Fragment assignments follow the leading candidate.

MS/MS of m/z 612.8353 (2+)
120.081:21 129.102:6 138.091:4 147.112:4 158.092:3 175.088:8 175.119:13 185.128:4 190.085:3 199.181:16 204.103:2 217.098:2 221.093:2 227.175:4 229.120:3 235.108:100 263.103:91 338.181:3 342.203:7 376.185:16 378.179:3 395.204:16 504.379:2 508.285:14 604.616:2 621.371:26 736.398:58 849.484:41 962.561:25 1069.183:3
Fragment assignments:
| m/z | ion |
|---|---|
| 235.108 | a2 |
| 263.103 | b2 |
| 736.398 | y6 |
| 849.484 | y7 |
| 621.371 | y5 |
| 962.561 | y8 |
| 120.081 | imm(F) |
| 376.185 | b3 |
| 199.181 | internal LI-CO |
| 395.204 | y3 |
| 508.285 | y4 |
| 175.119 | y1 |
| 342.203 | internal LID |
| 227.175 | internal LI |
| 338.181 | y2 |
| 378.179 | y3-NH3 |
| 229.120 | internal ID |
| 158.092 | y1-NH3 |
| 221.093 | internal GY |
Interpretation: DFLIDLIGYR, 99%
Error: +0.8 ppm
Share of listed intensity explained: 92%
Bonds covered: 8 of 9
Protein match: 2-oxoglutarate dehydrogenase E1 component (odhA, P23129)
Location: 452-461
Protein's organism: Bacillus subtilis

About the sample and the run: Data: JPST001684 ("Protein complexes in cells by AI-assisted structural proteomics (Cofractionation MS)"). The specimen is from Bacillus subtilis subsp. subtilis str. 168. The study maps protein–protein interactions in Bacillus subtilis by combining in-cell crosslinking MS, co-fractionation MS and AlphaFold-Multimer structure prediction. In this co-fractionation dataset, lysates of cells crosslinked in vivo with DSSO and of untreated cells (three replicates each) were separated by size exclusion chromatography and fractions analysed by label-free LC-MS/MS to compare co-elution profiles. Experimental condition: strain: 168. The proteins were cleaved with trypsin. Measurements were performed with Q Exactive as the instrument.